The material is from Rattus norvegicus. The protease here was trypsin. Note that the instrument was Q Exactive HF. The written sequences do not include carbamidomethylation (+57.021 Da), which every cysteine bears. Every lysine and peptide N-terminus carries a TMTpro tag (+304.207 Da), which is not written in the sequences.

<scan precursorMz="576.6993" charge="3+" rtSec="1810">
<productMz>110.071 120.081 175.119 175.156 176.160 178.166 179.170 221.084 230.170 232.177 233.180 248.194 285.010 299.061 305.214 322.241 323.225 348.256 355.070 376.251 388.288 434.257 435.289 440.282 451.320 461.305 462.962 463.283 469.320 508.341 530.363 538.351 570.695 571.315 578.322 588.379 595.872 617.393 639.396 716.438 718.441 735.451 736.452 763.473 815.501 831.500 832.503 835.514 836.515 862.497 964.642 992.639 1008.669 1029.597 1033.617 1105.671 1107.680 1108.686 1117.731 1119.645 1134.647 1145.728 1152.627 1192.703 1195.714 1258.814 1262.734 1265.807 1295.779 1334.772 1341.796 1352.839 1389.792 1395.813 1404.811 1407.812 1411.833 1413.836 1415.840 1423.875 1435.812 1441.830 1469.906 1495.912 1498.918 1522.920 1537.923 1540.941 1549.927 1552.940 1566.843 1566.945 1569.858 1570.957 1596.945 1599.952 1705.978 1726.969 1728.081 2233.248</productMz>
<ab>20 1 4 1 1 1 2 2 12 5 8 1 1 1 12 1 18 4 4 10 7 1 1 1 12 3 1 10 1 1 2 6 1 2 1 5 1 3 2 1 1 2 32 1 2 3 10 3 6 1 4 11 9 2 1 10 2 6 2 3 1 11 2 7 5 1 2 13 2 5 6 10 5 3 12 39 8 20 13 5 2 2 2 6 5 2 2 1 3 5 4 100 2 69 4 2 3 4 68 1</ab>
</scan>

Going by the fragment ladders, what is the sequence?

The 3+ precursor ion, m/z 576.6993, has neutral mass 1727.076 Da.

Reading from the C-terminal end, the y series starts at water plus a proton (19.018):
y1 451.320: +432.302 = K(+304.21)
y2 538.351: +87.031 = S
y3 639.396: +101.045 = T
y4 736.452: +97.056 = P
y6 1265.807: +529.355 = possibly K(+304.21) + P (order not shown)
y7 1352.839: +87.032 = S
MH+ exceeds the last y ion by 375.24, corresponding to A with the terminal +304.21

b ladder (N-terminus first), start = proton (1.007):
b1 376.251: +375.244 = A with the terminal +304.21
b2 463.283: +87.032 = S
b4 992.639: +529.356 = possibly K(+304.21) + P (order not shown)

Combined: AS(529.356 Da)PTSK. These steps give only the mass of each gap.

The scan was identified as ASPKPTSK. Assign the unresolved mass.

PK[TMTpro] weighs 529.355, for the gap of 529.356.
Calculated mass 1727.076 Da; observed 1727.076 Da.

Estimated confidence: 99%
Assignments: 305.21 is intact tag; 348.26 is a1+; 376.25 is b1+; 435.29 is a2+; 451.32 is y1+; 463.28 is b2+; 538.35 is y2+; 570.70 is precursor-H2O+++; 595.87 is b6++; 639.40 is y3+; 718.44 is y4-H2O+; 736.45 is y4+; 964.64 is a4+; 992.64 is b4+; 1265.81 is y6+; 1352.84 is y7+; 1728.08 is precursor+